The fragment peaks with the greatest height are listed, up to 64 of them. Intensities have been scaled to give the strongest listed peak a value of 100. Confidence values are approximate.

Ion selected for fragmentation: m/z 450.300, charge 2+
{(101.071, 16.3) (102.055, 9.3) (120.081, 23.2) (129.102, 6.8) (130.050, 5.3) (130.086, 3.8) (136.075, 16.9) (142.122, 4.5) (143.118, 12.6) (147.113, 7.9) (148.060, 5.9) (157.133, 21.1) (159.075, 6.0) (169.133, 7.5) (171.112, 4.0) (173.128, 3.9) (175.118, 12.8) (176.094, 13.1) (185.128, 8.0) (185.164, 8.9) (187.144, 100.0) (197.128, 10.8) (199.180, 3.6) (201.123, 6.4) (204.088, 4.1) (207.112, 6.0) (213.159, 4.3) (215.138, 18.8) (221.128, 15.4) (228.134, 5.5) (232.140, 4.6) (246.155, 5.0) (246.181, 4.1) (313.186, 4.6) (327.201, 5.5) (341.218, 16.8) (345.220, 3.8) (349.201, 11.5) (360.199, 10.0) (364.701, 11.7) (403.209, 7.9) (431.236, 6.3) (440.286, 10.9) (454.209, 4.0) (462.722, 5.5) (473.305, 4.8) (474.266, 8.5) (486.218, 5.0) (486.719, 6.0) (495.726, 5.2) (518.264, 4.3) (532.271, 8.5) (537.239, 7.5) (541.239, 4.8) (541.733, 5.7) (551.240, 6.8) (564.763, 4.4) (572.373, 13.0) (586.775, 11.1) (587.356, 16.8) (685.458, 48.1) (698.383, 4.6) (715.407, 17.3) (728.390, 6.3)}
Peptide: TILVQVVK
Match probability: 98%
Modified residues: none; Elemental formula: C42H78N10O11; Bonds covered: 5 of 7; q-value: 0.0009; Observed mass: 898.585 Da; Order not fixed by the main ion series: T1-I2, Q5-V6
Peak assignments:
| m/z | ion |
|---|---|
| 101.071 | immonium Q |
| 129.102 | y(1)-H2O |
| 130.086 | y(1)-NH3 |
| 147.113 | y(1) |
| 187.144 | a(2) |
| 197.128 | b(2)-H2O |
| 215.138 | b(2) |
| 246.181 | y(2) |
| 327.201 | internal VQV |
| 341.218 | internal LVQ |
| 440.286 | internal LVQV |
| 473.305 | y(4) |
| 572.373 | y(5) |
| 685.458 | y(6) |
Likely also present: ALQIELGR [z=2] - y(1) 175.118, b(2) 185.128, y(2) 232.140, b(3) 313.186, y(3) 345.220, y(4) 474.266, y(6) 715.407

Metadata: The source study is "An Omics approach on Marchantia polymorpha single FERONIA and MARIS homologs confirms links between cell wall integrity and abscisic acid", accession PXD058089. Taxonomy: Marchantia polymorpha. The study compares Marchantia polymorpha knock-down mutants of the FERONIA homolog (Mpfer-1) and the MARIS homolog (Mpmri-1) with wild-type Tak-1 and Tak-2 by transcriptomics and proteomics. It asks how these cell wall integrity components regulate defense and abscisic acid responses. Sample conditions: run type: fraction series; material: thallus with rhizoids; pooled conditions: Tak-1, Tak-2, Mpfer-1, Mpmri-1; extract: strong cation exchange fractionation; fraction: SCX fraction 6. Protein digestion was performed with trypsin. MS2 spectra: HCD, acquired on Q Exactive Plus.